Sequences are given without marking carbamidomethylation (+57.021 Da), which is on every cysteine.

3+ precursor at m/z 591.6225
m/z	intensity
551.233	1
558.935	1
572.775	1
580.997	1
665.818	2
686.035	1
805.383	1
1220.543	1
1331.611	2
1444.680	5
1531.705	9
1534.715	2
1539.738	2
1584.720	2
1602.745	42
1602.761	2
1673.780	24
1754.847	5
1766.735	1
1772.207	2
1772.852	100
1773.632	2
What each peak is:
precursor	1772.852
y13	1602.745
y14	1673.780
y12	1531.705
y11	1444.680
y10++	665.818
y13-H2O	1584.720
y8-NH3++	551.233
Shortlist: {"VAASNIVQM[+15.9949]K[+86.0368]DDHDK": 0.30, "VAASNIVQM[+15.9949]KDDHDK[+86.0368]": 0.10}
Observed mass: 1771.846 Da

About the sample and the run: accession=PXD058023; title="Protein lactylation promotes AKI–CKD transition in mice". Sample source (organism): Mus musculus. Conditions of this sample: material: kidney. Proteolysis was carried out with trypsin. Instrument for these spectra: timsTOF Pro. Fragments with a clear isotope pattern were recalculated as singly charged ions.